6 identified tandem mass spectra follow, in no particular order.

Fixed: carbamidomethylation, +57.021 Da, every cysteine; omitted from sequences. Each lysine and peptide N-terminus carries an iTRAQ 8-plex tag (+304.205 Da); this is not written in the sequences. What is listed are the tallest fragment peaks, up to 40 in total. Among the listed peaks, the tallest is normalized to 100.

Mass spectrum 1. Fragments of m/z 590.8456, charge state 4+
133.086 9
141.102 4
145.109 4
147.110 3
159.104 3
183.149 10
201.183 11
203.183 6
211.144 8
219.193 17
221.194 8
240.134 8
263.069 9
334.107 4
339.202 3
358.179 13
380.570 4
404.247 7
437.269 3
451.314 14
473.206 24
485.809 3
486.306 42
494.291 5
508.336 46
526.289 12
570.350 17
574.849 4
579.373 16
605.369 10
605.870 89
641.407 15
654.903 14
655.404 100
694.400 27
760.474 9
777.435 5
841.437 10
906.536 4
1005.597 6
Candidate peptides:
- SFKPAAVPLM(+15.99)DAGK | confident, 98%
Fragment matches: y1 +K at 451.314 | y2 +G at 508.336 | y3 +A at 579.373 | y4 +D at 694.400 | y5 +M(+15.99) at 841.437 | y7++ +PL at 526.289 | b3++ +SFK at 486.306 | b5++ +PA at 570.350 | b6++ +A at 605.870 | b7++ +V at 655.404 | b9++ +PL at 760.474 | y5-CH4SO at 777.435 | y7-CH4SO++ at 494.291 | p-CH4SO++++ at 574.849 | PL-CO internal at 183.149 | PL internal at 211.144 | PAA internal at 240.134 | M(+15.99)D internal at 263.069 | M(+15.99)DA internal at 334.107 | PAAV internal at 339.202 | PLM(+15.99) internal at 358.179 | PLM(+15.99)D internal at 473.206

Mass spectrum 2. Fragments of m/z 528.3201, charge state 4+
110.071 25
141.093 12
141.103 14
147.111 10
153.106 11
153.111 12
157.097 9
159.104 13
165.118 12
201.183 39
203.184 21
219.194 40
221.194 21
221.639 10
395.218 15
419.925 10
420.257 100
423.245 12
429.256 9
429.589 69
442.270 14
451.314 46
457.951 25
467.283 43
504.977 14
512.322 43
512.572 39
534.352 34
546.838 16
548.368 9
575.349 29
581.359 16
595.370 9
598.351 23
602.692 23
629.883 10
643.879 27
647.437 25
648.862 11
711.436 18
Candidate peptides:
- HAFKGHLLM(+15.99)K | confident, 99%
Fragment matches: y1 +K at 451.314 | y2 +M(+15.99) at 598.351 | y3 +L at 711.436 | b1 +H at 442.270 | b1++ at 221.639 | b4++ +AFK at 546.838 | b5++ +G at 575.349 | b6++ +H at 643.879 | b6+++ at 429.589 | b7+++ +L at 467.283 | b8+++ +L at 504.977 | y2-CH4SO at 534.352 | y3-CH4SO at 647.437 | p-CH4SO++++ at 512.322 | immonium H at 110.071 | p-CH4SO++++ 13C at 512.572

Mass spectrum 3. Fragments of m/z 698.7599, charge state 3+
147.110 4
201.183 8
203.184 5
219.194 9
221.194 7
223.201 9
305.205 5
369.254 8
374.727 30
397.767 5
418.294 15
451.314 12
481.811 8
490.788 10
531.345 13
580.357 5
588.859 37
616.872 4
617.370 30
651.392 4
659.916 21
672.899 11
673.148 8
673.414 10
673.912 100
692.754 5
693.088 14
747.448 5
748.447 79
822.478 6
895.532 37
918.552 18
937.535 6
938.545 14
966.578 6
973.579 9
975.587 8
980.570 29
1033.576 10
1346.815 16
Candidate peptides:
- KGPAVDGLPAEK | confident, 99%
Fragment matches: y1 +K at 451.314 | y2 +E at 580.357 | y3 +A at 651.392 | y4 +P at 748.447 | y4++ at 374.727 | y6 +GL at 918.552 | y7 +D at 1033.576 | b1++ +K at 369.254 | b2++ +G at 397.767 | b4++ +PA at 481.811 | b5++ +V at 531.345 | b6++ +D at 588.859 | b7++ +G at 617.370 | b8 +L at 1346.815 | b8++ at 673.912 | b11++ +PAE at 822.478 | p-H2O+++ at 692.754 | p-NH3+++ at 693.088 | intact tag at 305.205

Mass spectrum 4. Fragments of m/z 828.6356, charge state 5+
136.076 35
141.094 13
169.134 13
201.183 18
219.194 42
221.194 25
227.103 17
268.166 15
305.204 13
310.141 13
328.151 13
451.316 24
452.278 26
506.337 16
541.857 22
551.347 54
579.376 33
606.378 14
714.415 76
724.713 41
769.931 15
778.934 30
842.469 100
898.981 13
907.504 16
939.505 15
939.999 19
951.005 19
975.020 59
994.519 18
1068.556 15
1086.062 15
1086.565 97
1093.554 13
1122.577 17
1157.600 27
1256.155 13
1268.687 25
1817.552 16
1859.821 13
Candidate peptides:
- FVYQPETVSTATPVAAPSSSQEESEEAKGAK isolated at M+1 | confident, 99%
Fragment matches: y1 +K at 451.316 | y3 +GA at 579.376 | y4++ +K at 506.337 | y5++ +A at 541.857 | y6++ +E at 606.378 | y9++ +ESE at 778.934 | y12++ +SQE at 951.005 | y13++ +S at 994.519 | y15++ +PS at 1086.565 | y15+++ at 724.713 | y17++ +AA at 1157.600 | b1 +F at 452.278 | b2 +V at 551.347 | b3 +Y at 714.415 | b4 +Q at 842.469 | b6 +PE at 1068.556 | b8 +TV at 1268.687 | y9-H2O++ at 769.931 | y11-NH3++ at 898.981 | PE internal at 227.103 | PVA internal at 268.166 | PET-H2O internal at 310.141 | PET internal at 328.151 | immonium Y at 136.076

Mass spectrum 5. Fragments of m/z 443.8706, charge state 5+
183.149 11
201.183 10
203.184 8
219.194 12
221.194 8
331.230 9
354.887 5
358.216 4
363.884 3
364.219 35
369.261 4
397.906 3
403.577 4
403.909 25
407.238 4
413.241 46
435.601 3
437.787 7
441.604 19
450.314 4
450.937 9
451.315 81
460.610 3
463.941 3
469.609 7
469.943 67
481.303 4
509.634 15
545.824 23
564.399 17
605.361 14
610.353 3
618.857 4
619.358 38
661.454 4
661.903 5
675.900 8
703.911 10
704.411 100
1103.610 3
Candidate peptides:
- KHSEFIGFPIK | confident, 99%
Fragment matches: y1 +K at 451.315 | y2 +I at 564.399 | y3 +P at 661.454 | y3++ at 331.230 | b1++ +K at 369.261 | b2++ +H at 437.787 | b3++ +S at 481.303 | b4++ +E at 545.824 | b4+++ at 364.219 | b5++ +F at 619.358 | b5+++ at 413.241 | b6++ +I at 675.900 | b6+++ at 450.937 | b7++ +G at 704.411 | b7+++ at 469.943 | b5-H2O++ at 610.353 | FPI internal at 358.216

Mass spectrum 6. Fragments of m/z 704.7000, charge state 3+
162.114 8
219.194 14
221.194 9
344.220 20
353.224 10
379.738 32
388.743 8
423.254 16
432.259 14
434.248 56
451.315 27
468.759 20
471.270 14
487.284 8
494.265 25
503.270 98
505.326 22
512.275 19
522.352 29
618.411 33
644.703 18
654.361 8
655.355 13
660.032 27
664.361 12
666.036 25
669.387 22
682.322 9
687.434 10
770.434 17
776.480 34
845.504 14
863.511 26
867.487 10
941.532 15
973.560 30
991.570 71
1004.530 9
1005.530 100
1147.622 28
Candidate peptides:
- TVLSASQSS(+79.97)PTM(+15.99)AK | fairly confident, 90%
- TVLSASQS(+79.97)SPTM(+15.99)AK | doubtful, 5%
Positional isomers that this scan does not fully resolve.
Fragment matches (best match): y1 +K at 451.315 | y2 +A at 522.352 | y3 +M(+15.99) at 669.387 | y4 +T at 770.434 | y5 +P at 867.487 | y5++ at 434.248 | b2 +TV at 505.326 | b3 +L at 618.411 | b5 +SA at 776.480 | b6 +S at 863.511 | b7 +Q at 991.570 | y6-H3PO4++ at 468.759 | y7-H3PO4++ at 512.275 | b4-H2O at 687.434 | b6-H2O at 845.504 | b7-H2O at 973.560 | b9-H3PO4 at 1147.622

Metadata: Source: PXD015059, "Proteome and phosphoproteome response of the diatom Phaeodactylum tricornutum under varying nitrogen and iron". Organism(s): Phaeodactylum tricornutum. The instrument was LTQ Orbitrap Velos.